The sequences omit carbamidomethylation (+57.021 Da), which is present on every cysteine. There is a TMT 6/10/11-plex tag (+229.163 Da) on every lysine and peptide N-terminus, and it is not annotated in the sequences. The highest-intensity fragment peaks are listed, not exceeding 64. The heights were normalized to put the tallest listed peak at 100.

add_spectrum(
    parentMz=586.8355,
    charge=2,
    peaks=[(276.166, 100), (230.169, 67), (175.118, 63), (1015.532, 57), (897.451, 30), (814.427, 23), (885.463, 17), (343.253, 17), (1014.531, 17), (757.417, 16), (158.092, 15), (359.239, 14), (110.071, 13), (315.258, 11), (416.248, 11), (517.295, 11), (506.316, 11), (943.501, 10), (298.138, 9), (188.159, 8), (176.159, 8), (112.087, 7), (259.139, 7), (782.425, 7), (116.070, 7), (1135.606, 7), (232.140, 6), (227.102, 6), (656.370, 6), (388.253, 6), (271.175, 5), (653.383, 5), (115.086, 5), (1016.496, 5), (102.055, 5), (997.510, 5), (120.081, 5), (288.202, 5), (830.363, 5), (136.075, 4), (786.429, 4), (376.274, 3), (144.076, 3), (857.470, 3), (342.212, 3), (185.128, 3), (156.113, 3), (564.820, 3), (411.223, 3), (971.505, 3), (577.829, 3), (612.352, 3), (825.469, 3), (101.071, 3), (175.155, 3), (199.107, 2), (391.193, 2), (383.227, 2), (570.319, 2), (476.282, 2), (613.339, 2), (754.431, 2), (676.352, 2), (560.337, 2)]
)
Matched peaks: 175.12 is y1 +R | 288.20 is y2 +I | 359.24 is y3 +A | 656.37 is y6 +APE | 757.42 is y7 +T | 416.25 is b1 +W | 517.30 is b2 +T | 814.43 is b5 +APE | 885.46 is b6 +A | 158.09 is y1-NH3 | 271.18 is y2-NH3 | 342.21 is y3-NH3 | 570.32 is b3-H2O | 388.25 is a1 | 560.34 is a3 | 786.43 is a5 | 857.47 is a6 | 577.83 is precursor-H2O^2+ | 298.14 is int(APE) | 411.22 is int(PEAI) | 102.06 is immonium E | 112.09 is immonium R-NH3 | 230.17 is whole tag
Top candidate: WTAPEAIR
Confidence in the match: highly likely
Mods: only the fixed ones; Molecular formula: C51[13C]4H86N13[15N]O14; Calculated monoisotopic mass: 1171.6552 Da; Mass error: +1.0 ppm; Matched intensity: 43%; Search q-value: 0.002; Observed mass: 1171.656 Da; Stretches of unproven order: A3-E5

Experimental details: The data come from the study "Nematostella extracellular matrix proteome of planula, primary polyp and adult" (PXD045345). The sample is from Nematostella vectensis. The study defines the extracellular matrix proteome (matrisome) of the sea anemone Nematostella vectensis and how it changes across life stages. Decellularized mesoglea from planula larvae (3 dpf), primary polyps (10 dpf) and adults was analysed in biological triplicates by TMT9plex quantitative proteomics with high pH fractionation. Conditions of this sample: material: decellularized mesoglea (extracellular matrix). Proteolysis: trypsin. Instrument of acquisition: Q Exactive.